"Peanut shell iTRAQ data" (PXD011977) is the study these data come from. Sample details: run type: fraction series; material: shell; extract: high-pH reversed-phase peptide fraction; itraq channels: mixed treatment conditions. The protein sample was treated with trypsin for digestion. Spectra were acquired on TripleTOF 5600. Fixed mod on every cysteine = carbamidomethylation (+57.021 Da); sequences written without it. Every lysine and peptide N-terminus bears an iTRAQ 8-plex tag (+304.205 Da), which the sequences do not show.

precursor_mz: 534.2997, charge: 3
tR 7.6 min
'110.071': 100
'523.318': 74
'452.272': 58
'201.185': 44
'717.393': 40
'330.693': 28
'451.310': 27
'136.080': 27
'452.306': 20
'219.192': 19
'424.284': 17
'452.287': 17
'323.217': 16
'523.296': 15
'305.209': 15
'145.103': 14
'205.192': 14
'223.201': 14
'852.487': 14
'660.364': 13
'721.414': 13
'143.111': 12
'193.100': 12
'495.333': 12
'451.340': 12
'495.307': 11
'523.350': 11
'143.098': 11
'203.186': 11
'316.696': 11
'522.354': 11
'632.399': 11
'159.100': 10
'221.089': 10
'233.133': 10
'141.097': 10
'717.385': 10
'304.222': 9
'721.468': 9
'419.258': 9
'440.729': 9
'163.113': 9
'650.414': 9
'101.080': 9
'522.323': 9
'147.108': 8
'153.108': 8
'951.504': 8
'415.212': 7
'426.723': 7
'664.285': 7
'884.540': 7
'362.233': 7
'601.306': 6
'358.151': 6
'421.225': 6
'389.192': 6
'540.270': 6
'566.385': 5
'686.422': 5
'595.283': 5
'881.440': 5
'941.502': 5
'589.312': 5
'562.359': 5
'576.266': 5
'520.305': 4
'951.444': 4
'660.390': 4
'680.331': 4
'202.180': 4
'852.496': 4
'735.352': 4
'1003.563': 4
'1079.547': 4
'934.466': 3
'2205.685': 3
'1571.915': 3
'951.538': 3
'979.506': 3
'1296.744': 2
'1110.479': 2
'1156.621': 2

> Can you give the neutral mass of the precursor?
It is 1599.877 Da, since (m/z − 1.00728) × 3 gives that value.

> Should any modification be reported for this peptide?
No, none to report.

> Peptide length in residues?
9 residues.

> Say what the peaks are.
- y1 +K, 451.310
- y2 +A, 522.354
- y3 +Q, 650.414
- b1 +F, 452.287
- b2 +A, 523.318
- b3 +H, 660.390
- b3^2+, 330.693
- b4 +G, 717.393
- b5^2+ +Y, 440.729
- b6 +A, 951.504
- b7 +Q, 1079.547
- y3-H2O, 632.399
- a1, 424.284
- internal HGY, 358.151
- immonium H, 110.071

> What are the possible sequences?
{"FAHGYAQAK": "near certain"}

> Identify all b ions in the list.
b1, b2, b3, b4, b5, b6 and b7.

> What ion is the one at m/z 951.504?
The signal at m/z 951.504 is annotated b6: the first 6 residues (FAHGYA), charge 1+.

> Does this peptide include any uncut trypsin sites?
There are none.